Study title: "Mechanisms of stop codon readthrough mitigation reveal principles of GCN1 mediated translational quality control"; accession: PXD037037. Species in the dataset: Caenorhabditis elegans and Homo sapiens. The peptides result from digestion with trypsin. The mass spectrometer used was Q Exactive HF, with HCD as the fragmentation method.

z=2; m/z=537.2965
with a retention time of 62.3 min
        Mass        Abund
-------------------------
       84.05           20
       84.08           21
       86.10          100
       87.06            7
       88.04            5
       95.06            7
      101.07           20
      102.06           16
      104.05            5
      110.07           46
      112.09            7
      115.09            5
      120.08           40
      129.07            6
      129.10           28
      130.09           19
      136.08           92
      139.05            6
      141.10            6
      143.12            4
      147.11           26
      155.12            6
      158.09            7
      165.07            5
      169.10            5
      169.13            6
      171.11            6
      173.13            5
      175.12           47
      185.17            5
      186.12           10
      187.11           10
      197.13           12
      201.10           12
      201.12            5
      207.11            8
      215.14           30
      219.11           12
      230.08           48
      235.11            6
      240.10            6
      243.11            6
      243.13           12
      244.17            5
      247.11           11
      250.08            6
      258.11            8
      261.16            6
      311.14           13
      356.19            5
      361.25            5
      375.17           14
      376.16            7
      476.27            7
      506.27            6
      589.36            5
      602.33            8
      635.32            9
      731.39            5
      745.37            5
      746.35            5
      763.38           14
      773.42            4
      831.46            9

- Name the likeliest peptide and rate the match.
  LENQLDTLK
Certainty: 99%

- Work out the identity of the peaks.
  y1 (147.11), y3 (361.25), y4 (476.27), y5 (589.36), y7 (831.46), b2 (243.13), y1-18 (129.10), y1-17 (130.09), a2 (215.14), int(NQL) (356.19), Imm-E-18 (84.05), Imm-K-17 (84.08), Imm-L/I (86.10), Imm-N (87.06), Imm-D (88.04), Imm-Q (101.07), Imm-E (102.06)

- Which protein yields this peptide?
  PHD-type domain-containing protein (CELE_F53H1.4, O45075, Caenorhabditis elegans), residues 719 to 727.